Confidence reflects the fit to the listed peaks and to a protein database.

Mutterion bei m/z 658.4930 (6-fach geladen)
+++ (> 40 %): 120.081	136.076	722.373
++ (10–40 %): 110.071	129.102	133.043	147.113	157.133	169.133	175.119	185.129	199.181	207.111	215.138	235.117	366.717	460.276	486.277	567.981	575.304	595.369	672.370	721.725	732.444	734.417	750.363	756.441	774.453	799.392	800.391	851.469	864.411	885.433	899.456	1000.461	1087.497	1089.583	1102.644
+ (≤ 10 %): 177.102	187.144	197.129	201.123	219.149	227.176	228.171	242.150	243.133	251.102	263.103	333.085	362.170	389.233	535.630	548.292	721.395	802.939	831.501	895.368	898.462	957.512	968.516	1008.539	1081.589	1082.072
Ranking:
- ELTGSEDYLLLAC[+57.0215]DGFFDVVPHHEVTGLVHGHLLR [probable]
Calculated mass: 3944.9520 Da
Precursor mass error: -9.5 ppm
Share of listed intensity explained: 44%
Protein's organism: Mus musculus
Assigned peaks: imm(H) (110.071), imm(F) (120.081), imm(C(cam)) (133.043), imm(Y) (136.076), y1 (175.119), a2 (215.138), b2 (243.133), internal-C[+57.0215]DG (333.085), internal-FDV (362.170), y6++ (366.717), y14+++ (535.630), y15+++ (567.981), y5 (595.369), y18+++ (672.370), y19+++ (721.395), y19+++ isotope (721.725), y13++ (734.417), y14++ (802.939), y7 (831.501), y15++ (851.469), b8 (895.368), y19++ (1081.589), y10 (1102.644)

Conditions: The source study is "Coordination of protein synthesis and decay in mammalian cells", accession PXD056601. Sample species: Mus musculus. The sample was digested using trypsin. MS/MS on Orbitrap Exploris 480, fragmentation by HCD.